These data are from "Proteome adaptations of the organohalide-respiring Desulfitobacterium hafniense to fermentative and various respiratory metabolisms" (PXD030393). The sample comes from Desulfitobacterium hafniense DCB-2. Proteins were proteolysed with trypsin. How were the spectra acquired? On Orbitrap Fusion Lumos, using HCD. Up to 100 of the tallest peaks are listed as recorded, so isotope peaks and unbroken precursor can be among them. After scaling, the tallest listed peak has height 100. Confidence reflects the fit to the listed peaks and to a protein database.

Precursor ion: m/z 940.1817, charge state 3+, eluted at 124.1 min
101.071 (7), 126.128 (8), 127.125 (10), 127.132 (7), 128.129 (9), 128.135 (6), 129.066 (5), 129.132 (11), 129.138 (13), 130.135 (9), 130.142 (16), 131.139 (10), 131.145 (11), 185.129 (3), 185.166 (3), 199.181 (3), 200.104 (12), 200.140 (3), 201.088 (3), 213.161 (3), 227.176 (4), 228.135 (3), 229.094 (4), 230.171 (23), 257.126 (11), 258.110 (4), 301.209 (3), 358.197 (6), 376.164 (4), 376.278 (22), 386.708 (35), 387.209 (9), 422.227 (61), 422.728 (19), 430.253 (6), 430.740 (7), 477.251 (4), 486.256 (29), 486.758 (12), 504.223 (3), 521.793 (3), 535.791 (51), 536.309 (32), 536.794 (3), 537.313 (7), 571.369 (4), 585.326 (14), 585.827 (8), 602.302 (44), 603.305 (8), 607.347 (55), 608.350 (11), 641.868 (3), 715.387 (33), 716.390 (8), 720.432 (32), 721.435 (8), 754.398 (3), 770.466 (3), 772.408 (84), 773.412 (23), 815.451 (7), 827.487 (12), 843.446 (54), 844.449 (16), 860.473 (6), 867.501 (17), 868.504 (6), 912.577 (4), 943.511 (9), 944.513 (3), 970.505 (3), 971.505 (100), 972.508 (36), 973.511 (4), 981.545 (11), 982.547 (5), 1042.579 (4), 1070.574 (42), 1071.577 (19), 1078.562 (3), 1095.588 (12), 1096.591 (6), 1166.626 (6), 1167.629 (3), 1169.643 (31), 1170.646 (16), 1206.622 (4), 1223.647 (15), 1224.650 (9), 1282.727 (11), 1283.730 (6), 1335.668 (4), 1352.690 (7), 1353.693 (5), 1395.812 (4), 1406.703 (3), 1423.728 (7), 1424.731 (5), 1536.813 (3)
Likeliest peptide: [TMT6plex]-AEGDLGAQVVILAEGANNFLAC[Carbamidomethyl]K[TMT6plex] (99%)
Mods: a TMT 6/10/11-plex tag on the N-terminus, carbamidomethylation on C22 and a TMT 6/10/11-plex tag on K23; Precursor mass error: +4.7 ppm; Share of listed intensity explained: 78%; Bond coverage: 21 of 22; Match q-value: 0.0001; Protein: Electron-transferring-flavoprotein dehydrogenase (Dhaf_2774, B8FX79); Position in protein: 147-169; Taxon: Desulfitobacterium hafniense; Residues the ladder does not order: G3-D4
Annotated peaks: y1 376.278, y2 536.309, y3 607.347, y4 720.432, y5 867.501, y6 981.545, y7 1095.588, y8 1166.626, y9 1223.647, y10 1352.690, y11 1423.728, y12 1536.813, b1 301.209, b2 430.253, b4 602.302, b5 715.387, b6 772.408, b7 843.446, b8 971.505, b9 1070.574, b10 1169.643, b11 1282.727, b12 1395.812, y7-NH3 1078.562, y9-NH3 1206.622, y10-NH3 1335.668, y11-NH3 1406.703, b6-H2O 754.398, a7 815.451, a8 943.511, a9 1042.579, internal GA 129.066, internal LA 185.129, internal VI-CO 185.166, internal IL-CO 199.181, internal AQ 200.104, internal QV-CO 200.140, internal AE 201.088, internal VI 213.161, internal IL 227.176, internal QV 228.135, internal NN 229.094, internal GAQ 257.126, internal AEG 258.110, internal NNF 376.164, Q immonium 101.071, whole tag 230.171, tag reporter 126.128, tag reporter 127.125, tag reporter 127.132, tag reporter 128.129, tag reporter 128.135, tag reporter 129.132, tag reporter 129.138, tag reporter 130.135, tag reporter 130.142, tag reporter 131.139, tag reporter 131.145, y2 13C 537.313, b4 13C 603.305, y3 13C 608.350, b5 13C 716.390, y4 13C 721.435, b6 13C 773.412, b7 13C 844.449, y5 13C 868.504, a8 13C 944.513, b8 13C 972.508, b8 13C2 973.511, y6 13C 982.547, b9 13C 1071.577, y7 13C 1096.591, y8 13C 1167.629, b10 13C 1170.646, y9 13C 1224.650, b11 13C 1283.730, y10 13C 1353.693, y11 13C 1424.731